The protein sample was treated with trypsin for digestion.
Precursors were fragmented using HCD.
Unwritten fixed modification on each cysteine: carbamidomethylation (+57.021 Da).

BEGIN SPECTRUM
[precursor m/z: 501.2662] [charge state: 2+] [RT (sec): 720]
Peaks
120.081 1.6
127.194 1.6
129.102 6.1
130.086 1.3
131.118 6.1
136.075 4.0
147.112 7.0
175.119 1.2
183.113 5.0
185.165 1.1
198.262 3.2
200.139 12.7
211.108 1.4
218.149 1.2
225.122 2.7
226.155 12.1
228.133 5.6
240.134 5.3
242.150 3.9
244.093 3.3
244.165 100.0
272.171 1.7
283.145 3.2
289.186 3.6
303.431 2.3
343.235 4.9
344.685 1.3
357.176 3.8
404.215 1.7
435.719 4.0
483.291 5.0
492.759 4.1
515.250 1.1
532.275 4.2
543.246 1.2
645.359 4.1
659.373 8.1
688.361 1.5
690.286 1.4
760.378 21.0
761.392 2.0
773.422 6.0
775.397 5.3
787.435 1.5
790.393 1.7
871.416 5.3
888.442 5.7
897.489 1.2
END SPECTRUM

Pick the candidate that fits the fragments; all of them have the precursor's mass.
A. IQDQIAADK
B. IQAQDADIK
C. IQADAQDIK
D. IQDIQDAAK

Select D (IQDIQDAAK). Looking at matched b and y ions, we get 7 for A, 4 for B, 4 for C and 10 for D.

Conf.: very strong
Assigned peaks: y1 (147.112) | y2 (218.149) | y3 (289.186) | y4 (404.215) | y5 (532.275) | y6 (645.359) | y7 (760.378) | y8 (888.442) | b2 (242.150) | b3 (357.176) | y1-H2O (129.102) | y1-NH3 (130.086) | y2-H2O (200.139) | y5-NH3 (515.250) | y8-NH3 (871.416) | y8-H2O++ (435.719) | b2-NH3 (225.122)